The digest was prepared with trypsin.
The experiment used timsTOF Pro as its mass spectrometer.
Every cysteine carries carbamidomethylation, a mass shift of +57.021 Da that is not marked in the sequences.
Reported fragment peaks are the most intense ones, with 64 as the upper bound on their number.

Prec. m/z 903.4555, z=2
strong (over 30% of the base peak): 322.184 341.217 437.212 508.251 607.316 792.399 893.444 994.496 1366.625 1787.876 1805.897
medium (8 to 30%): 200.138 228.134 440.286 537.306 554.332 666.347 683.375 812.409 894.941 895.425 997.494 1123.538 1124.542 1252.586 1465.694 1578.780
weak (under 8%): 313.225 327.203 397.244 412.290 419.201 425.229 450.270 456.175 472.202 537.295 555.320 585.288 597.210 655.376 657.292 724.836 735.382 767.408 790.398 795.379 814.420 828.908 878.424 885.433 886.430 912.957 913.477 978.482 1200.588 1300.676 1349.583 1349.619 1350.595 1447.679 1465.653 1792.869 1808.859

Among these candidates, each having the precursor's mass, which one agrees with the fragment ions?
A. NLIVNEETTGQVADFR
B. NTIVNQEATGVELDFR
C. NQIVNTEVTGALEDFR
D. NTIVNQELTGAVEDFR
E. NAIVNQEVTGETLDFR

Choose A, NLIVNEETTGQVADFR.

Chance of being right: 0.99
Ions assigned:
- 322.184: y2
- 437.212: y3
- 508.251: y4
- 607.316: y5
- 735.382: y6
- 792.399: y7
- 893.444: y8
- 994.496: y9
- 1123.538: y10
- 1252.586: y11
- 1366.625: y12
- 1465.694: y13
- 1578.780: y14
- 228.134: b2
- 341.217: b3
- 440.286: b4
- 554.332: b5
- 683.375: b6
- 812.409: b7
- 913.477: b8
- 419.201: y3-H2O
- 1349.583: y12-NH3
- 1447.679: y13-H2O
- 724.836: y13-NH3++
- 537.306: b5-NH3
- 666.347: b6-NH3
- 795.379: b7-NH3
- 997.494: b9-NH3
- 200.138: a2
- 313.225: a3
- 412.290: a4
- 655.376: a6
- 894.941: prec-NH3++
- 1805.897: prec
- 327.203: int IVN
- 472.202: int VNEE
- 1124.542: y10 isotope
- 1350.595: y12-NH3 isotope